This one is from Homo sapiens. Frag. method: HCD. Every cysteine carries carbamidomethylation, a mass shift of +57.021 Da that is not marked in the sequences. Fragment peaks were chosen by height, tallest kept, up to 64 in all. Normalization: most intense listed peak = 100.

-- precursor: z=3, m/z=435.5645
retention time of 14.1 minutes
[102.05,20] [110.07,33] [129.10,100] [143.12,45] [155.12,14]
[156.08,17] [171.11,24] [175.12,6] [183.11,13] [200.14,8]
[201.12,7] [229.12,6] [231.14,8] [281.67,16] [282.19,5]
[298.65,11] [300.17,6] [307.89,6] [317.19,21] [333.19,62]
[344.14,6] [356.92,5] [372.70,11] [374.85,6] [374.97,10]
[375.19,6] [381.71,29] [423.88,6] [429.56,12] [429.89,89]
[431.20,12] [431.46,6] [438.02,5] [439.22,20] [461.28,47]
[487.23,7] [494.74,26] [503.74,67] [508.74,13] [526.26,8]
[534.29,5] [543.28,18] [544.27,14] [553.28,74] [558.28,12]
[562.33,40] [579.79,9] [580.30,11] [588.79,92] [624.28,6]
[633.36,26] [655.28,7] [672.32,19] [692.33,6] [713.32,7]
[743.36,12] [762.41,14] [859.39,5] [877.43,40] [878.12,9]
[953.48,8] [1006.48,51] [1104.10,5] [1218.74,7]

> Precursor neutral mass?
The neutral mass is 1303.672 Da, from (m/z − 1.00728) × 3.

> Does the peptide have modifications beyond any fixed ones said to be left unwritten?
None to report.

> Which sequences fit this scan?
#1 KAVEDEATKGTR: 0.99

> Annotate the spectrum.
175.12 is y1 +R | 333.19 is y3 +GT | 461.28 is y4 +K | 231.14 is y4²⁺ | 562.33 is y5 +T | 281.67 is y5²⁺ | 633.36 is y6 +A | 317.19 is y6²⁺ | 762.41 is y7 +E | 381.71 is y7²⁺ | 877.43 is y8 +D | 439.22 is y8²⁺ | 1006.48 is y9 +E | 503.74 is y9²⁺ | 553.28 is y10²⁺ +V | 588.79 is y11²⁺ +A | 200.14 is b2 +KA | 543.28 is b5 +VED | 672.32 is b6 +E | 743.36 is b7 +A | 372.70 is y7-H2O²⁺ | 494.74 is y9-H2O²⁺ | 544.27 is y10-H2O²⁺ | 579.79 is y11-H2O²⁺ | 183.11 is b2-NH3 | 655.28 is b6-NH3 | 429.56 is precursor-H2O³⁺ | 429.89 is precursor-NH3³⁺ | 143.12 is internal-AV-CO | 171.11 is internal-AV | 201.12 is internal-VE-CO | 229.12 is internal-VE | 102.05 is imm(E) | 580.30 is y11-H2O²⁺ isotope

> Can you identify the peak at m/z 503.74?
m/z 503.74, ion y9²⁺, the last 9 residues (EDEATKGTR), charge 2+.

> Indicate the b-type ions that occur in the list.
b2, b5, b6 and b7.